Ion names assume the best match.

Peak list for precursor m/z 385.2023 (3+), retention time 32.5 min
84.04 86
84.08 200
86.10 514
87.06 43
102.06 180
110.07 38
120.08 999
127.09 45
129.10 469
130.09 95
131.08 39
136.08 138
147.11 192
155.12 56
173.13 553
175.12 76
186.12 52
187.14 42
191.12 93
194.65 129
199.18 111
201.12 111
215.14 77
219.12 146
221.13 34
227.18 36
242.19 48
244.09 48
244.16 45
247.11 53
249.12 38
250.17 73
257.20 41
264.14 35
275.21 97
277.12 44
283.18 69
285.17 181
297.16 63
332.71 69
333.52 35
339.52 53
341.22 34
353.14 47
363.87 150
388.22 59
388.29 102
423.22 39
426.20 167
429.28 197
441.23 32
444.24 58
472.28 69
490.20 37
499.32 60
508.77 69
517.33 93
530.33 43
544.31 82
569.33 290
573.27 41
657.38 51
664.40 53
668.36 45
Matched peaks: imm. F 120.08 | imm. L/I 86.10 | y(1)-H2O 129.10 | imm. K-NH3 84.08 | y(1) 147.11 | imm. E 102.06 | b(4)-CH4SO 426.20 | prec-CH4SO+++ 363.87 | a(2) 219.12 | y(3)++ 194.65 | y(3) 388.29 | y(2) 275.21 | y(1)-NH3 130.09 | y(4) 517.33 | imm. E-H2O 84.04 | y(4)-H2O++ 250.17 | y(5)++ 332.71 | b(3)-CH4SO 297.16 | y(4)-H2O 499.32 | y(6)-H2O++ 388.22 | b(2) 247.11 | y(5) 664.40 | imm. N 87.06 | b(5)-CH4SO 573.27 | y(2)-H2O 257.20 | b(4) 490.20
Top hit: M(ox)VNEFEIKK
Reliability: 0.99
Formula: C51H84N12O16S
Calculated mass: 1152.5849 Da
Precursor error: +0.2 ppm
Intensity explained: 57%
Backbone bonds with an ion: 6 of 8
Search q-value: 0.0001
Precursor neutral mass: 1152.585 Da
Residues the ladder does not order: M1-V2, N3-E4

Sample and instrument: The proteins were cleaved with trypsin.